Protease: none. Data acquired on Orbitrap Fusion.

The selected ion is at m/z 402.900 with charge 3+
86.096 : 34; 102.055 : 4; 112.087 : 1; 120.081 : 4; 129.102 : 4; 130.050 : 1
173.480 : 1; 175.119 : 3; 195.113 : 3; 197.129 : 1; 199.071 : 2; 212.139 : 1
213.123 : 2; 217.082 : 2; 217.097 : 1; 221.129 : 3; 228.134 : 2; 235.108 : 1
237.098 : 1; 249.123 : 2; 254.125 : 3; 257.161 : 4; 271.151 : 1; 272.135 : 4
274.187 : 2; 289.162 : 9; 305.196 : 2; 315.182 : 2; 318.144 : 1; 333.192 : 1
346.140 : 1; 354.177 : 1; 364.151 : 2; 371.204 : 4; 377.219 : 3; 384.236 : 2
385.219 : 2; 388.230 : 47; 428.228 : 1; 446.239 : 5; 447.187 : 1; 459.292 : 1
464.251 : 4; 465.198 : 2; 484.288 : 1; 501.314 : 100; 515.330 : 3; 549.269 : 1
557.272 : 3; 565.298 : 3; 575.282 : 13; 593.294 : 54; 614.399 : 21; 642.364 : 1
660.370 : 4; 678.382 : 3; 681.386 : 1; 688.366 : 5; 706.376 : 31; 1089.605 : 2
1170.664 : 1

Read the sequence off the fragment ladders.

With a charge of 3+, the precursor at m/z 402.900 amounts to 1205.678 Da as a neutral molecule.

y series from the C-terminal end, starting value H2O + H+ (19.018):
y2 274.187: +255.169 = possibly R + V (order not shown)
y3 388.230: +114.043 = N
y4 501.314: +113.084 = L/I
y5 614.399: +113.085 = L/I
Gap from the last y ion to MH+: 592.29 = an open gap

The b series goes from the N-terminus, and its starting value is a proton (1.007):
b 377.219: +376.212 = an open gap
b 464.251: +87.032 = S
b 593.294: +129.043 = E
b 706.376: +113.082 = L/I
b 1089.605: +383.229 = an open gap
From the final b ion to the whole peptide (MH+ minus water): 99.07 = V

The complement of y 274.187 lies 156.10 from b 1089.605: R

Together the steps give [376.212 Da]SELLNRV, with each open stretch written as its mass. L stands for leucine or isoleucine, which have the same mass.

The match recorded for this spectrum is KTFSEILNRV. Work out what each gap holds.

376.212 Da is KTF, whose residues add up to 376.211.
Its calculated mass is 1205.677 Da, and the precursor gives 1205.678.

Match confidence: near certain, 99%
Peaks accounted for:
y2: 274.19
y3: 388.23
y4: 501.31
y5: 614.40
b3: 377.22
b4: 464.25
b5: 593.29
b6: 706.38
b9: 1089.61
y2-NH3: 257.16
y3-NH3: 371.20
y4-NH3: 484.29
b2-H2O: 212.14
b2-NH3: 213.12
b4-H2O: 446.24
b5-H2O: 575.28
b6-H2O: 688.37
a5: 565.30
a6: 678.38
int SE-H2O: 199.07
int SE: 217.08
int FS-H2O: 217.10
int TF-CO: 221.13
int LN: 228.13
int FS: 235.11
int TF: 249.12
int NR: 271.15
int FSE-H2O: 346.14
int FSE: 364.15
int LNR: 384.24
int TFSE: 465.20
imm(L/I): 86.10
imm(E): 102.06
imm(R-NH3): 112.09
imm(F): 120.08